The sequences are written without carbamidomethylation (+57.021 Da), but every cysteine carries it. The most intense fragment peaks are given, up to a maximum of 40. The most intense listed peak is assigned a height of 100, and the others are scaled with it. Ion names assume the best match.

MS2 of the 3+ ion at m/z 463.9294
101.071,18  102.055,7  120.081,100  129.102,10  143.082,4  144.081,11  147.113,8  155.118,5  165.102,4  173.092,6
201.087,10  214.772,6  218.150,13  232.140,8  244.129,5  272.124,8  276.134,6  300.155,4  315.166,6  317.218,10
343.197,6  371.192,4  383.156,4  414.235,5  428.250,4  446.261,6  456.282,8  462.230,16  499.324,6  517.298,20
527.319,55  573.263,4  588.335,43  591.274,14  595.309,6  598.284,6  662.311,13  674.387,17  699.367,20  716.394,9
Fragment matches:
ion	m/z
y1+	147.113
y2+	218.150
y3+	317.218
y4+	446.261
y5+	517.298
y6+	588.335
y7+	716.394
b2+	244.129
b3+	343.197
b4+	456.282
b5+	527.319
b6+	674.387
y1-H2O+	129.102
y4-H2O+	428.250
y7-NH3+	699.367
a5+	499.324
int AA	143.082
int AE-CO	173.092
int AE	201.087
int AAE	272.124
int FQ	276.134
int AEV	300.155
int AAEV	371.192
imm(Q)	101.071
imm(E)	102.055
imm(F)	120.081
Leading candidate: KDVLAFQAAEVAK
Est. probability: 99%
Formula: C63H104N16O19
Theoretical neutral mass: 1388.7664 Da
Error: +0.0 ppm
Cleavages seen: 11 of 12
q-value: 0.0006
Measured neutral mass: 1388.766 Da

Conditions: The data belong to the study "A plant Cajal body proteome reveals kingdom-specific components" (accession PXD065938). organism=Nicotiana benthamiana. Sample conditions: material: leaf; extract: streptavidin-enriched biotinylated proteins; treatment: biotin labelling; method: Q Exactive HF, top7; pooled peak list. For digestion, trypsin was used. Fragment peaks have been charge-reduced to 1+ wherever their charge could be determined.